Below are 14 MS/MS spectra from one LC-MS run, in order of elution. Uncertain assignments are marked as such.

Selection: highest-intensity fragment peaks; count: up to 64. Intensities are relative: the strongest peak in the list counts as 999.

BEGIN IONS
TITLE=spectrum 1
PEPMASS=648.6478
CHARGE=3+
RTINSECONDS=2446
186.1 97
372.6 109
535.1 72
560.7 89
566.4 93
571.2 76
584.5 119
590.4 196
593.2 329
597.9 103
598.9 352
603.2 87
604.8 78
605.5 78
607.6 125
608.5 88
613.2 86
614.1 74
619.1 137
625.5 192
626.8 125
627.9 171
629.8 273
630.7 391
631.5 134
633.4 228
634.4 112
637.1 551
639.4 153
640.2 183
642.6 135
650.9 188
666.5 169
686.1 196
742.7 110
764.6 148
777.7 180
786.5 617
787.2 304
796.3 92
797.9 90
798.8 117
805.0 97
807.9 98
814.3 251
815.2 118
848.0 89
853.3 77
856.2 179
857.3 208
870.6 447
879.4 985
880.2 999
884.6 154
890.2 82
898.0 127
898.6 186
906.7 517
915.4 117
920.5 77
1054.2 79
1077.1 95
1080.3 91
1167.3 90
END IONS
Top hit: NAWSNAVKEKHTNDDTL via the M+1 peak - high, 90%
Modifications: none; Monoisotopic mass: 1941.9181 Da; Cleavages seen: 8 of 16; Protein match: Uncharacterized protein (CPZ25_011005, A0A4P9C8S7); Species: Eubacterium maltosivorans
Annotated peaks:
| m/z | ion |
|---|---|
| 879.4 | y15++ |
| 786.5 | y14++ |
| 906.7 | b16++ |
| 870.6 | y15-H2O++ |
| 633.4 | b11++ |
| 686.1 | y12++ |
| 856.2 | b15++ |
| 642.6 | precursor-H2O+++ |
| 798.8 | b14++ |
| 915.4 | y16++ |
| 186.1 | b2 |
| 853.3 | b8-H2O |
| 571.2 | b15+++ |

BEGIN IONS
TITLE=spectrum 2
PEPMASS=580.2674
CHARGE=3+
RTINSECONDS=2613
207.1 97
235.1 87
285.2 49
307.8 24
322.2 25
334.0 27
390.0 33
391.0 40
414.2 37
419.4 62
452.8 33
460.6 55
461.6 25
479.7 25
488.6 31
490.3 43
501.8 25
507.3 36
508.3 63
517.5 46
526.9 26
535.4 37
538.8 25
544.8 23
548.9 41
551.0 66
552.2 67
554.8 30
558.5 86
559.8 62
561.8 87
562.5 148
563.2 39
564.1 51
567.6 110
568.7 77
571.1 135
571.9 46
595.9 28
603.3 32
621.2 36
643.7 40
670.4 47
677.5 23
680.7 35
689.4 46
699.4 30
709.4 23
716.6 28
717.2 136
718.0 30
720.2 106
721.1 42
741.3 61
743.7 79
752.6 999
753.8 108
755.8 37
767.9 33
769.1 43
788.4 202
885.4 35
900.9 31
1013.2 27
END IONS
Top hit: YAASM(ox)QQDFEEFKK via the M+1 peak - moderate, 80%; YAASM(ox)Q(deam)QDFEEFKK - very low, 10%; YAASM(ox)QQ(deam)DFEEFKK - very low, 5%
Either deamidation, or the instrument picked a heavier isotope.
Protein match: Trigger factor (tig, A0A4P9CCH0); Species: Eubacterium maltosivorans
Annotated peaks for the leading candidate:
| m/z | ion |
|---|---|
| 752.6 | y12++ |
| 788.4 | y13++ |
| 717.2 | y11++ |
| 207.1 | a2 |
| 235.1 | b2 |

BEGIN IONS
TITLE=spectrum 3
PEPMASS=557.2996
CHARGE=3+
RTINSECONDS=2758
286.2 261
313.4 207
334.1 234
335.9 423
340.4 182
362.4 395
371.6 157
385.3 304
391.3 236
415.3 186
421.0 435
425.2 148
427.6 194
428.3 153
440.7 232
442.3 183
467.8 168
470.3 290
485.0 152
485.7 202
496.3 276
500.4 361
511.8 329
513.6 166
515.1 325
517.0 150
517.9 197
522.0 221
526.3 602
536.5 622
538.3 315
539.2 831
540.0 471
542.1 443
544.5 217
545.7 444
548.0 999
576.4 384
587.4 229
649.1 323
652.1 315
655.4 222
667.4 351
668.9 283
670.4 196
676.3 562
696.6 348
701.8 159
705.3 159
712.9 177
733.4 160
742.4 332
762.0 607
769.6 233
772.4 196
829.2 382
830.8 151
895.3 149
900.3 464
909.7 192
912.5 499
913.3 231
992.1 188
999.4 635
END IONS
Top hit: EGNRNVVAGANPMVLK via the M+1 peak - very high, 99%
Modifications: none; Monoisotopic mass: 1667.8777 Da; Cleavages seen: 10 of 15; Protein match: Chaperonin GroEL (groL, A0A4P9CBZ7); Species: Eubacterium maltosivorans
Annotated peaks:
| m/z | ion |
|---|---|
| 999.4 | y10 |
| 762.0 | b15++ |
| 900.3 | y9 |
| 542.1 | b11++ |
| 421.0 | b8++ |
| 829.2 | y8 |
| 500.4 | y10++ |
| 742.4 | y14++ |
| 385.3 | b7++ |
| 286.2 | b5++ |
| 772.4 | y7 |
| 415.3 | y8++ |
| 705.3 | b14++ |
| 485.0 | b10++ |

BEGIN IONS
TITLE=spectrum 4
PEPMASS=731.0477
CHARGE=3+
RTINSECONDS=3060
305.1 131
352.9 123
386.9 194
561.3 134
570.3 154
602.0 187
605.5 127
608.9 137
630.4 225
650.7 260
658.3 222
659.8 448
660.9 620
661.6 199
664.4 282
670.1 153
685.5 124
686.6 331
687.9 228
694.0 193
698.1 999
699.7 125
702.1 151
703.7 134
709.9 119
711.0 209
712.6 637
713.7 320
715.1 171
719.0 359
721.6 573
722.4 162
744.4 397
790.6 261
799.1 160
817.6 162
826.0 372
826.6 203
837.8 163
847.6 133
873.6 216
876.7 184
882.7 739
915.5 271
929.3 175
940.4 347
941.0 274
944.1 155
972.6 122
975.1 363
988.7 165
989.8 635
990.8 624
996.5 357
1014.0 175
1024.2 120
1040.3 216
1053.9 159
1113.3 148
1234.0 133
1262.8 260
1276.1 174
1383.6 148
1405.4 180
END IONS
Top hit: VLVDIAHKEGAEAIC(pam)HGATGK via the M+1 peak - very high, 99%
Modifications: propionamide on C15; Monoisotopic mass: 2189.1263 Da; Cleavages seen: 12 of 20; Protein match: Argininosuccinate synthase (argG, A0A4P9C4Q6); Species: Eubacterium maltosivorans
Annotated peaks:
| m/z | ion |
|---|---|
| 698.1 | y20+++ |
| 882.7 | y17++ |
| 989.8 | y19++ |
| 721.6 | y14++ |
| 744.4 | y7 |
| 826.0 | y16++ |
| 940.4 | y18++ |
| 790.6 | y15++ |
| 1262.8 | b12 |
| 658.3 | y13++ or b13-H2O++ |
| 873.6 | y17-H2O++ |
| 876.7 | b8 |
| 715.1 | b14-H2O++ |
| 570.3 | y6 |
| 305.1 | y3 |

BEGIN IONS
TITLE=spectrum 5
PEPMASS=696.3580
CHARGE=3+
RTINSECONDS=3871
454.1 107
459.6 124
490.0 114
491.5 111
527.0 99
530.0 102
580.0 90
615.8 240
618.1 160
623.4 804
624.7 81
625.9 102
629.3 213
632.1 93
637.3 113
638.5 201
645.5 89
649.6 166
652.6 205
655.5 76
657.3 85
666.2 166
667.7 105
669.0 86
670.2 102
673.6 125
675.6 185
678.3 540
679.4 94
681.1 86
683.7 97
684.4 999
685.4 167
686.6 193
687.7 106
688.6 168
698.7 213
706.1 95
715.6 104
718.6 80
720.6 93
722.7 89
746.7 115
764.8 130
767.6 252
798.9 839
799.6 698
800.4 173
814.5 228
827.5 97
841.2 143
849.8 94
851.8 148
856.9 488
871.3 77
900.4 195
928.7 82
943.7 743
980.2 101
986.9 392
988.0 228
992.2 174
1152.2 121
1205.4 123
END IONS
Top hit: LSSSDPNLQNIPVKTEMGR via the M+1 peak - low, 50%; LSSSDPNLQN(deam)IPVKTEMGR - very low, 30%
Annotated peaks for the leading candidate:
| m/z | ion |
|---|---|
| 684.4 | y12-H2O++ or b7-NH3 |
| 798.9 | y14++ |
| 943.7 | y17++ |
| 856.9 | y15++ |
| 986.9 | y18++ |
| 814.5 | b8 |
| 900.4 | y16++ or y8-NH3 |

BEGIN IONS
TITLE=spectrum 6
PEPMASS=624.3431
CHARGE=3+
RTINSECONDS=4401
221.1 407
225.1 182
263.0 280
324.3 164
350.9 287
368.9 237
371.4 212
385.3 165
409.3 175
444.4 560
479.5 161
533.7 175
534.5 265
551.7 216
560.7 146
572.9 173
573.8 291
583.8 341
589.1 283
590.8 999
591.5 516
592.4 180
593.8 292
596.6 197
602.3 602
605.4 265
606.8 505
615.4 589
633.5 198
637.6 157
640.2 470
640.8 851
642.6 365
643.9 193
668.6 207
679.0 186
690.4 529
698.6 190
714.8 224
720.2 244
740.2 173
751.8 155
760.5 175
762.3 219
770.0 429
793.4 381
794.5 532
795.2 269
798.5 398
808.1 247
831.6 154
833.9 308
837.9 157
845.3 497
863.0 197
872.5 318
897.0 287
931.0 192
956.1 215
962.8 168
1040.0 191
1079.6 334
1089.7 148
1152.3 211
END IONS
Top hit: LAAEKPVNIMLVGDSGAGK via the M+1 peak - very high, 99%
Modifications: none; Monoisotopic mass: 1869.0030 Da; Cleavages seen: 7 of 18; Protein match: Phosphoenolpyruvate carboxykinase (CPZ25_016515, A0A4V1GMD0); Species: Eubacterium maltosivorans
Annotated peaks:
| m/z | ion |
|---|---|
| 590.8 | b11++ |
| 640.8 | b12++ |
| 690.4 | y8 |
| 770.0 | b15++ |
| 798.5 | b16++ |
| 833.9 | b17++ |
| 534.5 | b10++ or y6 |
| 808.1 | y16++ |
| 385.3 | b4 |

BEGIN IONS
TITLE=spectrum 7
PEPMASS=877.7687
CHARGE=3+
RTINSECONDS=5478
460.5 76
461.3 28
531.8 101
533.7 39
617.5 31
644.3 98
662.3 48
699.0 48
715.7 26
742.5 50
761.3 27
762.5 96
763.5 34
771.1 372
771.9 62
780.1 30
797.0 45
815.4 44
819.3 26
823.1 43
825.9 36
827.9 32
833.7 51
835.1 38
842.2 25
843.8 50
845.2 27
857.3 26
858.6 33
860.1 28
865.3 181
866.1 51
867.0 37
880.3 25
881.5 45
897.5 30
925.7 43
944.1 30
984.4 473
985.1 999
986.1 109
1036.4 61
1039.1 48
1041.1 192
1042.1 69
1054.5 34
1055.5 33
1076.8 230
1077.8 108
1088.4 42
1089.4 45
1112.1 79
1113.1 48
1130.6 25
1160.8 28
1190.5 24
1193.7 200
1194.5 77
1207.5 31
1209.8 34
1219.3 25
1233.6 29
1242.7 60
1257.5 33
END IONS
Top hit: QDYAAIPIC(pam)HETKYYLMNSAVK via the M+2 peak - high, 90%
Modifications: propionamide on C9; Monoisotopic mass: 2628.2716 Da; Cleavages seen: 6 of 21; Protein match: ABC transporter substrate-binding protein (CPZ25_008150, A0A4P9C9G0); Species: Eubacterium maltosivorans
Annotated peaks:
| m/z | ion |
|---|---|
| 984.4 | y16++ |
| 771.1 | b13++ |
| 1076.8 | y18++ |
| 1193.7 | y20++ |
| 1041.1 | y17++ |
| 644.3 | b6-H2O |
| 762.5 | y7 or b13-H2O++ |
| 1112.1 | y19++ |
| 662.3 | b6 |
| 1088.4 | y9 |

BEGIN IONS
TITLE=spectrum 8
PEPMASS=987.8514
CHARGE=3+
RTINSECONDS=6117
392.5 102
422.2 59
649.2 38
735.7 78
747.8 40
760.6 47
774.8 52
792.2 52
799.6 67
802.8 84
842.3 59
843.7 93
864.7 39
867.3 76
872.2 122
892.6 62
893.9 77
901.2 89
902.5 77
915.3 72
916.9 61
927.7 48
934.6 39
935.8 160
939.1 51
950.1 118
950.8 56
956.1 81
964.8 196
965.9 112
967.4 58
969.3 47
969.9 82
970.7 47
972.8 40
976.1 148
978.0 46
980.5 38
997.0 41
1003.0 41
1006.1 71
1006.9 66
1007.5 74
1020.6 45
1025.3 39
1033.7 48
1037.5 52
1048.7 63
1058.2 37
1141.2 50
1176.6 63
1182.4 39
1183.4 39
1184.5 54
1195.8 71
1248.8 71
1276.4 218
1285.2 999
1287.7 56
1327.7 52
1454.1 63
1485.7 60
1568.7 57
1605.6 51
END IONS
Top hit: QAIYAAREVGKPALEAMAGPAPSSTTPYI via the M+1 peak - low, 40%
Annotated peaks:
| m/z | ion |
|---|---|
| 1285.2 | b26++ |
| 1276.4 | b26-H2O++ |
| 964.8 | b19++ |
| 935.8 | b18++ |
| 392.5 | y3 |
| 1048.7 | b21++ |
| 1605.6 | y16 |
| 1033.7 | y10 |

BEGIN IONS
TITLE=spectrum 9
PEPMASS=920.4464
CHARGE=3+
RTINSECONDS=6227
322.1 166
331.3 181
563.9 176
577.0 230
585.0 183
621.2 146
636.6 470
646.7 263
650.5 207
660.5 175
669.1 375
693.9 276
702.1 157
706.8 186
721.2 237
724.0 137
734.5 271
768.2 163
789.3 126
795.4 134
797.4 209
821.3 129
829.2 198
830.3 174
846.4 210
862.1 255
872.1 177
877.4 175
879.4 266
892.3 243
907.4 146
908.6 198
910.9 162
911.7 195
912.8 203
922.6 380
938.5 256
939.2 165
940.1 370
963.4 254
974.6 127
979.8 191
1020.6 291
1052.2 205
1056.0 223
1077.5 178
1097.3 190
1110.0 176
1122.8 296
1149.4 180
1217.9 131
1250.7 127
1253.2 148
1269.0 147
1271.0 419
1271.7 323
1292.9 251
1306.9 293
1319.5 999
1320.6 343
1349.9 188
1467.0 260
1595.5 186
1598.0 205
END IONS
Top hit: M(ox)GKSSIEVESVEFPEDVTQADFVAK via the M+1 peak - very low, 25%
Annotated peaks:
| m/z | ion |
|---|---|
| 1319.5 | y12 |
| 1271.0 | b23++ |
| 940.1 | b17++ |
| 1320.6 | y12 isotope |
| 1306.9 | b24++ |
| 879.4 | y8 |
| 1467.0 | y13 |
| 650.5 | y6 |
| 660.5 | y12++ |

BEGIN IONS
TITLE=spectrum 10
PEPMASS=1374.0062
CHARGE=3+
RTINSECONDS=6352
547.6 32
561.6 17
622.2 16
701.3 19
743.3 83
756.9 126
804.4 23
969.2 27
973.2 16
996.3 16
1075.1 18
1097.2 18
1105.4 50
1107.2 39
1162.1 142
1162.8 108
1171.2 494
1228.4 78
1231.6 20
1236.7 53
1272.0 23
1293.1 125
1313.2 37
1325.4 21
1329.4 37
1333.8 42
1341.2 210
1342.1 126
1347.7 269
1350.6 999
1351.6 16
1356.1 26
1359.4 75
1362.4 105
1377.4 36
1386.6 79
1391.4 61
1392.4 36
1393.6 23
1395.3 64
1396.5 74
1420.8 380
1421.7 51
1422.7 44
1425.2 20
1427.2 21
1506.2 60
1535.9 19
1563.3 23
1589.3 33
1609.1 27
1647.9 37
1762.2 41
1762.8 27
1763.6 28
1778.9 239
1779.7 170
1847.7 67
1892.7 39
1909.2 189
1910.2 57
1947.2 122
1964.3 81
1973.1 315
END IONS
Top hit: EILRPVNRFEGNSIPVSAFVDNEDGTYMAGSSAYEKR via the M+1 peak - low, 60%; EILRPVNRFEGNSIPVSAFVDN(deam)EDGTYMAGSSAYEKR - very low, 20%; EILRPVNRFEGN(deam)SIPVSAFVDNEDGTYMAGSSAYEKR - very low, 5%
Either deamidation, or the instrument picked a heavier isotope.
Protein match: Pyruvate:ferredoxin oxidoreductase (nifJ, A0A4P9C5U9); Species: Eubacterium maltosivorans
Annotated peaks for the leading candidate:
| m/z | ion |
|---|---|
| 1350.6 | b24++ |
| 1171.2 | b21++ or y32+++ |
| 1420.8 | y13 |
| 1973.1 | b36++ |
| 1347.7 | y25++ |
| 1778.9 | y16 |
| 1341.2 | b24-H2O++ |
| 1909.2 | b17 or b35++ |
| 1779.7 | y16 isotope |
| 1162.1 | b21-H2O++ |
| 756.9 | b13++ |
| 1293.1 | b23++ or y35+++ |
| 1964.3 | b36-H2O++ |
| 1228.4 | b22++ |
| 1236.7 | b10-H2O |
| 1421.7 | y13 isotope |
| 1647.9 | y15-NH3 |
| 1762.8 | b33++ |
| 1609.1 | b14-NH3 |
| 1535.9 | y14 |

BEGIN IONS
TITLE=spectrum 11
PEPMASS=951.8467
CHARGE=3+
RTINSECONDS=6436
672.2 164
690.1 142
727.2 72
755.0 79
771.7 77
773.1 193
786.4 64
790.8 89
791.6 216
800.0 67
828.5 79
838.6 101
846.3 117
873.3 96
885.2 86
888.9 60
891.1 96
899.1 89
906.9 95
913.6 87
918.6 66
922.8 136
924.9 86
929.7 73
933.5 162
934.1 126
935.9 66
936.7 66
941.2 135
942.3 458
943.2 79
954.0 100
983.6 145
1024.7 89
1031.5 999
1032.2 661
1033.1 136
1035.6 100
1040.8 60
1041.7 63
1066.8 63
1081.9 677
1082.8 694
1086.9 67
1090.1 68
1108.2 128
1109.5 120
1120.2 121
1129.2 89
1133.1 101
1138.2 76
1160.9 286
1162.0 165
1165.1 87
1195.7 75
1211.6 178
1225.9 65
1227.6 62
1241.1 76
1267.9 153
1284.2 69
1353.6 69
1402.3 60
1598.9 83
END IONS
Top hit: VAM(ox)ITSATPGC(pam)GGGTGPITTALLAQHVIK via the M+1 peak - high, 85%
Modifications: oxidation on M3 and propionamide on C11; Monoisotopic mass: 2851.4936 Da; Cleavages seen: 5 of 28; Protein match: Bifunctional protein FolD (folD, A0A4P9CB19); Species: Eubacterium maltosivorans
Annotated peaks:
| m/z | ion |
|---|---|
| 1031.5 | y21++ |
| 1081.9 | y22++ |
| 1160.9 | y24++ |
| 791.6 | b8 or y7-NH3 |
| 1211.6 | y25++ |
| 1353.6 | b28++ |

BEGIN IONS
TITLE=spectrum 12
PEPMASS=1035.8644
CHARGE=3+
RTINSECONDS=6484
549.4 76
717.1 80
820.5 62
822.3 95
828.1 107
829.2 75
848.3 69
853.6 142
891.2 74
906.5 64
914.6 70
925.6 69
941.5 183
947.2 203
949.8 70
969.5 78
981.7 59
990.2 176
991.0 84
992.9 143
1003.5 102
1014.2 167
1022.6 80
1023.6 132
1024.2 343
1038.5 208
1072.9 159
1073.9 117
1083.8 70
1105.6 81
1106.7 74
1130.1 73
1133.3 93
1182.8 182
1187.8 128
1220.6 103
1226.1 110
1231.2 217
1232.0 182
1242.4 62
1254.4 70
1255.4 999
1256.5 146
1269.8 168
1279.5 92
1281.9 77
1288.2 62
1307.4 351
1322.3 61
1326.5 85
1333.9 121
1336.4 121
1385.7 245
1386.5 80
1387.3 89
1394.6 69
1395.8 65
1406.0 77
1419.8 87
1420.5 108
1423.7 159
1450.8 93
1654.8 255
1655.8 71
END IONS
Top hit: EHGDQVC(pam)PAKWKPGEDTLTPSLDLVGKL via the M+1 peak - high, 90%
Modifications: propionamide on C7; Monoisotopic mass: 3103.5648 Da; Cleavages seen: 9 of 27; Protein match: Alkyl hydroperoxide reductase C (ahpC, A0A4P9CA12); Species: Eubacterium maltosivorans
Annotated peaks:
| m/z | ion |
|---|---|
| 1654.8 | y16 |
| 1385.7 | b25-H2O++ |
| 1231.2 | b22++ |
| 941.5 | y9 |
| 990.2 | b9-H2O |
| 1269.8 | y23++ |
| 1333.9 | y24++ |
| 828.1 | y16++ |
| 1220.6 | y22++ |
| 822.3 | b7-H2O |
| 1133.3 | y21++ |
| 1450.8 | b12 |
| 1279.5 | b23-H2O++ |
| 1419.8 | y26++ |
| 1655.8 | y16 isotope |
| 1394.6 | b25++ |

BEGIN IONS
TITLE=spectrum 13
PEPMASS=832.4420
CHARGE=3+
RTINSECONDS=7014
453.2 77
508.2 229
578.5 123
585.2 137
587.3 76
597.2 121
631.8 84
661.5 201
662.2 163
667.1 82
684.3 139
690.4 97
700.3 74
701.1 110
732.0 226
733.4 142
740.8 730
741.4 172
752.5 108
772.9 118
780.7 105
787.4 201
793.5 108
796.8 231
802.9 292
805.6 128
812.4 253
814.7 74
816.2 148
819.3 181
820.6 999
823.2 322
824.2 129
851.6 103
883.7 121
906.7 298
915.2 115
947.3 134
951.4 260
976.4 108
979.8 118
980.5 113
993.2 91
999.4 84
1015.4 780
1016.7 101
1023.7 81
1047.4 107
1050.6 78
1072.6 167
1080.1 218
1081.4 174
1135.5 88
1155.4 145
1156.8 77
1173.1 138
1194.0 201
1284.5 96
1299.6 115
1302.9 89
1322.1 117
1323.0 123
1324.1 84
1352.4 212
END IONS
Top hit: DALKPNLVQTLEGTPSFVHGGPFA - very high, 99%
Modifications: none; Monoisotopic mass: 2494.2856 Da; Precursor mass error: +7.4 ppm; Cleavages seen: 9 of 23; Protein match: Formate--tetrahydrofolate ligase (fhs, A0A4P9C900); Species: Eubacterium maltosivorans
Annotated peaks:
| m/z | ion |
|---|---|
| 1015.4 | y10 |
| 740.8 | b14++ |
| 823.2 | y16++ |
| 906.7 | b17++ |
| 508.2 | b5-NH3 or y10++ |
| 1081.4 | b21++ |
| 1155.4 | y22++ |
| 684.3 | y7 |
| 585.2 | y6 |
| 752.5 | b7 |
| 851.6 | b8 |
| 690.4 | b13++ |
| 587.3 | y12++ |

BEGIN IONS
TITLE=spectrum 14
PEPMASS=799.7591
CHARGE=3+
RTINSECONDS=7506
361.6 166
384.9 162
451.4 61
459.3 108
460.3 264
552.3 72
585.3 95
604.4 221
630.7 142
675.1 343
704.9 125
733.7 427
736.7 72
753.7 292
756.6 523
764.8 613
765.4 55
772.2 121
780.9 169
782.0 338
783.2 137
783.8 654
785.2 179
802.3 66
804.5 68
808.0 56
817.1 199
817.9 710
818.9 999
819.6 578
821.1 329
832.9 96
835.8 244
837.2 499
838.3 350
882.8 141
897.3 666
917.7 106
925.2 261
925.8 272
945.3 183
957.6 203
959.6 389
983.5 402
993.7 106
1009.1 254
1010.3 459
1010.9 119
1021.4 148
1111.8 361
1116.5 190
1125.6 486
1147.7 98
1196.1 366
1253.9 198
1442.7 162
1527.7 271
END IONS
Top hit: LGLEPVFDPDLLGIQNAGSVWR via the M+1 peak - moderate, 65%
Annotated peaks:
| m/z | ion |
|---|---|
| 897.3 | b17++ |
| 756.6 | b7 |
| 1111.8 | b21++ |
| 675.1 | y6 |
| 821.1 | y15++ |
| 925.8 | b18++ |
| 460.3 | y3 |
| 604.4 | y5 |
| 772.2 | y7-NH3 |
| 459.3 | y8++ |
| 804.5 | b15++ |

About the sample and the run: The sample material stems from Eubacterium maltosivorans. Sample conditions: material: cells; time: late exponential phase. Proteins were digested with trypsin. MS/MS on LTQ Orbitrap, fragmentation by CID. Fragment masses are of low resolution, good to about 0.5 m/z.